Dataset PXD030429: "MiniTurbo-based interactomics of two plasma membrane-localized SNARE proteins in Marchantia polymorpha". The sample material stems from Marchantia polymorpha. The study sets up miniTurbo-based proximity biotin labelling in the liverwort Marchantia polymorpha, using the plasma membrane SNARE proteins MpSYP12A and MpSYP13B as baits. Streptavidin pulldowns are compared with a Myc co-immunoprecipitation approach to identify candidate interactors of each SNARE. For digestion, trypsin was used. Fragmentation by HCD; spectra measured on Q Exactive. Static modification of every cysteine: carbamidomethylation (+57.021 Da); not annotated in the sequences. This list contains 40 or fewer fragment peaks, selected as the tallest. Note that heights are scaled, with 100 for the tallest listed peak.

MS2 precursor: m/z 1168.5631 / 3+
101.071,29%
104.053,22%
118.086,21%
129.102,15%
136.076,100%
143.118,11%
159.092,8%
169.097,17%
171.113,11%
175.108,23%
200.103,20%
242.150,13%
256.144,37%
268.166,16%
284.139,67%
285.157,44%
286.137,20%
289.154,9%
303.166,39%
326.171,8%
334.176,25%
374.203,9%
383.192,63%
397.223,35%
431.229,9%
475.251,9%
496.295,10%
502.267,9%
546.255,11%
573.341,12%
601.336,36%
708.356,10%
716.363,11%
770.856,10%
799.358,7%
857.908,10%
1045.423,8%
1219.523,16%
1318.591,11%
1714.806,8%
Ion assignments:
- 118.086: y1 +V
- 175.108: y2 +G
- 303.166: y3 +Q
- 374.203: y4 +A
- 475.251: y5 +T
- 1219.523: y11
- 1318.591: y12 +V
- 1714.806: y15 +PWI
- 857.908: y15^2
- 171.113: b2 +GI
- 334.176: b3 +Y
- 431.229: b4 +P
- 502.267: b5 +A
- 601.336: b6 +V
- 716.363: b7 +D
- 285.157: y3-18
- 286.137: y3-17
- 143.118: a2
- 573.341: a6
- 169.097: PA internal
- 200.103: AQ internal
- 242.150: LQ internal
- 256.144: PW-28 internal
- 268.166: PAV internal
- 284.139: PW internal
- 326.171: DPL internal
- 383.192: PAVD internal
- 397.223: PWI internal
- 496.295: PWIV internal
- 101.071: immonium Q
- 104.053: immonium M
- 136.076: immonium Y
- 159.092: immonium W
Sequences that fit: {"GIYPAVDPLDSTSTMLQPWIVGEEHYETAQGV": 0.90}
Mods: none
Explained intensity: 92%
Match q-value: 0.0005
Protein match: ATP synthase subunit beta, chloroplastic (atpB, P06284)
Termini: one end was not made by the enzyme